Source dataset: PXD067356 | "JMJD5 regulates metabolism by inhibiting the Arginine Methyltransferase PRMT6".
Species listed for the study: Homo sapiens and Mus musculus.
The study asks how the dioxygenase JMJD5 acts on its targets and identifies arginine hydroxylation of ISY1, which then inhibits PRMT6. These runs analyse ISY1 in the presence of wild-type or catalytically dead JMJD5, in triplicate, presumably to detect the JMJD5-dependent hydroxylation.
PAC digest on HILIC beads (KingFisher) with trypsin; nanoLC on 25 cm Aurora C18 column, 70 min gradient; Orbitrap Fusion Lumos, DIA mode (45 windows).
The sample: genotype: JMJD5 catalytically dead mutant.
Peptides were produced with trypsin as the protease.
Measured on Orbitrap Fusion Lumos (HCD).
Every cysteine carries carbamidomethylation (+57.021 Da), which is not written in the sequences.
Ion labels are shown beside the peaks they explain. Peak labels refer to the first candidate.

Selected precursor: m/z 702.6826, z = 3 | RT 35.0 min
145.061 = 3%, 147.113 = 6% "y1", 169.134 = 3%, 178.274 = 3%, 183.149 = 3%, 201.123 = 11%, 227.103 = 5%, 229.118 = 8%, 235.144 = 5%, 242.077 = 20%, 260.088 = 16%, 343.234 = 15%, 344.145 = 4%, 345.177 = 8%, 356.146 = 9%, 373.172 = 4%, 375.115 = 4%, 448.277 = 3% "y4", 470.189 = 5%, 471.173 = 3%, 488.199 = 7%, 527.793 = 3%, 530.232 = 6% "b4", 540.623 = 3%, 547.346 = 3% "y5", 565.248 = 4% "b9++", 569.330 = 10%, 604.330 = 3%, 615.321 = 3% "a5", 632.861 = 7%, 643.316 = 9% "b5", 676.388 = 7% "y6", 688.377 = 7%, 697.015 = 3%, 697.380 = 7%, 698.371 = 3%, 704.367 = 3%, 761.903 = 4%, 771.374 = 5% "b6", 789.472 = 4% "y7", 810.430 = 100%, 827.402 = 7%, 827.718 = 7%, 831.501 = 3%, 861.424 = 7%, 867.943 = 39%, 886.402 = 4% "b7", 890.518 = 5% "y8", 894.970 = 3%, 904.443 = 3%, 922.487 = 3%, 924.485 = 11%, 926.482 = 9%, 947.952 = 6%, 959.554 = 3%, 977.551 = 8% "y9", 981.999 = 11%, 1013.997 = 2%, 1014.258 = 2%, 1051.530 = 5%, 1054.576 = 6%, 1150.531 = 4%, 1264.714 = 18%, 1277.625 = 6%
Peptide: [Carbamyl]-DRTNIQDNESTLEVTSLK
Est. probability: 35%
Neutral mass: 2105.026 Da